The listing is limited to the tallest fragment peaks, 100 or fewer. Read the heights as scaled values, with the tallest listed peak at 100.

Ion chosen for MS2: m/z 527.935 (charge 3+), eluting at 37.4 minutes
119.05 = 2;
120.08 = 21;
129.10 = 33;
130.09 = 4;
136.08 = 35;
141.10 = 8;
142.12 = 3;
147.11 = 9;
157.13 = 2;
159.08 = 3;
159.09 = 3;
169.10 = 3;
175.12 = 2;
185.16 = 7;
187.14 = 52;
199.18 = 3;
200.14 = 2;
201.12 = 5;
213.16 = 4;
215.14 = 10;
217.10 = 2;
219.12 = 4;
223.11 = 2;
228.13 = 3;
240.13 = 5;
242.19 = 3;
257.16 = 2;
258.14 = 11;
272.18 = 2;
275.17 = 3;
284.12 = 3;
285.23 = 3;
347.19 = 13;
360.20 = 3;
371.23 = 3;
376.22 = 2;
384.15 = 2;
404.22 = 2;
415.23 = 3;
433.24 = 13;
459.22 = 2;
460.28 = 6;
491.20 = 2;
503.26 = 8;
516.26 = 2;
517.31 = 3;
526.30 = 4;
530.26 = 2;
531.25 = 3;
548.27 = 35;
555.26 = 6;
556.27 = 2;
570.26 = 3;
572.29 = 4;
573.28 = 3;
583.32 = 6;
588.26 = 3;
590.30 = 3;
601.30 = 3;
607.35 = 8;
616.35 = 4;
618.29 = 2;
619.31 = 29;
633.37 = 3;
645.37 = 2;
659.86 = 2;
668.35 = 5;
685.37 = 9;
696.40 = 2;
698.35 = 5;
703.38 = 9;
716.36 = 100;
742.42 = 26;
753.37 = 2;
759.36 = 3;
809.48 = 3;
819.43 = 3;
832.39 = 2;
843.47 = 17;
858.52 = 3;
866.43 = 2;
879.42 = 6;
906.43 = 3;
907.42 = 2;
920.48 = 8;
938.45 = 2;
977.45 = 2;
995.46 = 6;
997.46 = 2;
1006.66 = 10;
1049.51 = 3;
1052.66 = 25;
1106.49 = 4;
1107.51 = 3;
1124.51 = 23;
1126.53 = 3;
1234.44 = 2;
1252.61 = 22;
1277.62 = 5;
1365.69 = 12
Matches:
1) M(ox)KLNISYPAN(deam)GTQK - confident
Modifications: oxidation on M1 and deamidation on N10
Chemical formula: C68H112N18O23S
Matched intensity: 43%
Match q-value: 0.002
Protein: Small ribosomal subunit protein eS6 (RPS6A, A0A1D8PL99)
Protein positions: 1-14
Organism: Candida albicans
Precursor neutral mass: 1580.783 Da
Ion assignments: 129.10: y1-18, 130.09: y1-17, 136.08: immonium Y, 147.11: y1, 257.16: y2-18, 258.14: y2-17, 275.17: y2, 284.12: int. PAN(deam), 376.22: y3, 415.23: y4-18, 433.24: y4, 503.26: b4, 530.26: y5-18, 531.25: y5-17, 548.27: y5, 601.30: y6-18, 616.35: b5, 619.31: y6, 685.37: b6-18, 698.35: y7-18, 703.38: b6, 716.36: y7, 866.43: b7, 879.42: y8

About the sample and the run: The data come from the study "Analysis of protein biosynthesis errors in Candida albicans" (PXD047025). Taxon: Candida albicans. Sample conditions: strain: T0; genotype: wild type; material: cells; medium: YPD; time: exponential phase (OD 1.0-1.5). The digest was prepared with trypsin. Recorded on Q Exactive.